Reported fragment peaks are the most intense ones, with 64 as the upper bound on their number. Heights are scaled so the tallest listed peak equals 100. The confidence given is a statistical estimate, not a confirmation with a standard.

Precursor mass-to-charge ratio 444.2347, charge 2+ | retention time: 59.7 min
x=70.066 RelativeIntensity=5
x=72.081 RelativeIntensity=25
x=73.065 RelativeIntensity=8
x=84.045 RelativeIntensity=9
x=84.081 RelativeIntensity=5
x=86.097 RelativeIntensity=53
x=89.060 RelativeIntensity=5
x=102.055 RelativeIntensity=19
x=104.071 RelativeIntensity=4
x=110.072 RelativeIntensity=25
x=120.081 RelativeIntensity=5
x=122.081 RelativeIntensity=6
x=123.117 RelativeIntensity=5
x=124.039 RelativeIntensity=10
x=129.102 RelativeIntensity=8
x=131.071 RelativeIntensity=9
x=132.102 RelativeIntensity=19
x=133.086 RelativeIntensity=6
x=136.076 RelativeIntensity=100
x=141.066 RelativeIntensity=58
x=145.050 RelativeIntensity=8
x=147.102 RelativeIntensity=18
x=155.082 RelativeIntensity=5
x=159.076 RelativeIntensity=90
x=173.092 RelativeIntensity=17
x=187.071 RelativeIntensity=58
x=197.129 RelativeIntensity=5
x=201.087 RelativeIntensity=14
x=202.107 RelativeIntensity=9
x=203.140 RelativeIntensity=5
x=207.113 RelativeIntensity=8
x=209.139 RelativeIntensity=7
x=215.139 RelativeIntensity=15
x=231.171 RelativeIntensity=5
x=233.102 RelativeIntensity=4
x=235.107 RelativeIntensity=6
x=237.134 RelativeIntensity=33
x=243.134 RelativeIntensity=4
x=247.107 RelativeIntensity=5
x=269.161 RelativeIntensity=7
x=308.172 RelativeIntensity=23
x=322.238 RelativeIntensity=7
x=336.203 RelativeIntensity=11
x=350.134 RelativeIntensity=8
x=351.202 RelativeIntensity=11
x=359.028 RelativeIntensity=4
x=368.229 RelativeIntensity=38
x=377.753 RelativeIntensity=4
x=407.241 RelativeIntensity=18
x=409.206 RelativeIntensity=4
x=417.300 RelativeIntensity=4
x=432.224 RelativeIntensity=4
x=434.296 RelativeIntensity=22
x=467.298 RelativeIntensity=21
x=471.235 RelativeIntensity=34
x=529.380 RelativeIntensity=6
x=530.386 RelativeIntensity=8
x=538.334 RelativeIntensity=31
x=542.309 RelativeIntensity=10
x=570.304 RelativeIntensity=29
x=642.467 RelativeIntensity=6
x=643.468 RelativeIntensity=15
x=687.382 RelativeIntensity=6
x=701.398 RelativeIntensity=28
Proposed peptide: GEYAVHVL
Reliability: 70%
Other contenders: GEYAVHVI, probability 30%
Mass alone cannot separate the I and L versions.
Assigned peaks under the best match: 132.102 y1 +L; 231.171 y2 +V; 368.229 y3 +H; 467.298 y4 +V; 538.334 y5 +A; 701.398 y6 +Y; 351.202 y6++; 187.071 b2 +GE; 350.134 b3 +Y; 159.076 a2; 207.113 int. YA-CO; 209.139 int. VH-CO; 235.107 int. YA; 237.134 int. VH; 308.172 int. AVH; 336.203 int. VHV; 407.241 int. AVHV; 471.235 int. YAVH; 72.081 Imm-V; 84.045 Imm-E-H2O; 86.097 Imm-L/I; 102.055 Imm-E; 110.072 Imm-H; 136.076 Imm-Y

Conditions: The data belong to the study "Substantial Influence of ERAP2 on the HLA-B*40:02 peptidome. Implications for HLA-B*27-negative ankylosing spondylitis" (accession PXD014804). The sample was obtained from Homo sapiens. Sample conditions: strain: HMy2.C1R transfected with HLA-B*40:02; material: B lymphoblastoid cells; extract: HLA class I-bound peptides (W6/32 immunoaffinity, acid elution). The workflow contained no protease digestion step. Data were collected with HCD fragmentation on Q Exactive.